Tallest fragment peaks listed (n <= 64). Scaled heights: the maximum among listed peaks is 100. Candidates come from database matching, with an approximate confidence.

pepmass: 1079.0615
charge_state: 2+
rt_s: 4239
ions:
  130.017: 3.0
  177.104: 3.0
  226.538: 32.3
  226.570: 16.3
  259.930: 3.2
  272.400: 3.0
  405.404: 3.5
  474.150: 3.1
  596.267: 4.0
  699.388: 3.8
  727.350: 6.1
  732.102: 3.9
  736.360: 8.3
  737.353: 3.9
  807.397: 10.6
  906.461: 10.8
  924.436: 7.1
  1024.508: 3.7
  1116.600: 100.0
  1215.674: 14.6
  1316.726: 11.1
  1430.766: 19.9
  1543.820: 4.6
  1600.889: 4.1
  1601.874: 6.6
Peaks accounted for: b7-H2O = 596.267 | b8 = 727.350 | y8 = 736.360 | y9 = 807.397 | y10 = 906.461 | b10-H2O = 924.436 | b11-NH3 = 1024.508 | y12 = 1116.600 | y13 = 1215.674 | y14 = 1316.726 | y15 = 1430.766 | y16 = 1543.820 | y17 = 1600.889
ID: AALDDAGLNTVPIVAGTGTGSTR (90%)
Monoisotopic mass: 2156.1073 Da
Bond coverage: 9 of 22
Source protein: Dihydrodipicolinate synthetase (FOMPIDRAFT_75197, S8FWM8)
Location: 79-101
Neutral mass: 2156.108 Da

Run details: The sample under study is from Fomitopsis pinicola. The protein sample was treated with trypsin for digestion. The peptides were measured on Orbitrap Exploris 480.